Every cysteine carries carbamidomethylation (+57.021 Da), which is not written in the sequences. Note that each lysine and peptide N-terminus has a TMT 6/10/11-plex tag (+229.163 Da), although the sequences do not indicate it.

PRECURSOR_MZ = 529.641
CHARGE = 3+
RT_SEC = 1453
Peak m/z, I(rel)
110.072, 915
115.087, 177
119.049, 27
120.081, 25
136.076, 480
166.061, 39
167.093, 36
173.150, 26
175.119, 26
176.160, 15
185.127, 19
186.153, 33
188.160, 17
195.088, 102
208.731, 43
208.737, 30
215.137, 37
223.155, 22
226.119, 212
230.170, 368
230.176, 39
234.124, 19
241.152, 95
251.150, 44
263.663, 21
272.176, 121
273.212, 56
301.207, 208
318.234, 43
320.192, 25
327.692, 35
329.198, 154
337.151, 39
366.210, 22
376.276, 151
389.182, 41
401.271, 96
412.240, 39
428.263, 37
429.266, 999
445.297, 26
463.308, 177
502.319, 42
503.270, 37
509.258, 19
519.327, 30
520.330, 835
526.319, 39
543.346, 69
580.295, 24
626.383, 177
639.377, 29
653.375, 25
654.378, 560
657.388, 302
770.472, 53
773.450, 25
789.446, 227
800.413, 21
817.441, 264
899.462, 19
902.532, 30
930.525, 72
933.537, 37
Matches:
* AQPQYLHGSK	0.99
Modified residues: only the fixed ones
Molecular formula: C66[13C]8H117N17[15N]2O19
Theoretical neutral mass: 1585.8982 Da
Cleavages seen: 9 of 9
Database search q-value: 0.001
Taxon: Homo sapiens
Precursor neutral mass: 1585.901 Da
Order not shown by the fragments: none
Fragment assignments: 110.072 H immonium; 136.076 Y immonium; 167.093 internal HG-CO; 195.088 internal HG; 223.155 y2-H2O²⁺; 226.119 internal QP; 230.170 whole tag; 251.150 internal LH; 273.212 a1; 301.207 b1; 320.192 y4-H2O²⁺; 329.198 y4²⁺; 376.276 y1; 389.182 internal PQY; 401.271 a2; 412.240 b2-NH3; 429.266 b2; 445.297 y2-H2O; 463.308 y2; 502.319 y3-H2O; 520.330 y3; 526.319 b3; 626.383 a4; 639.377 y4-H2O; 654.378 b4; 657.388 y4; 770.472 y5; 789.446 a5; 800.413 b5-NH3; 817.441 b5; 902.532 a6; 930.525 b6; 933.537 y6

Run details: The analysed material came from Homo sapiens. The proteins underwent trypsin digestion. Run on Q Exactive HF, fragmented with HCD.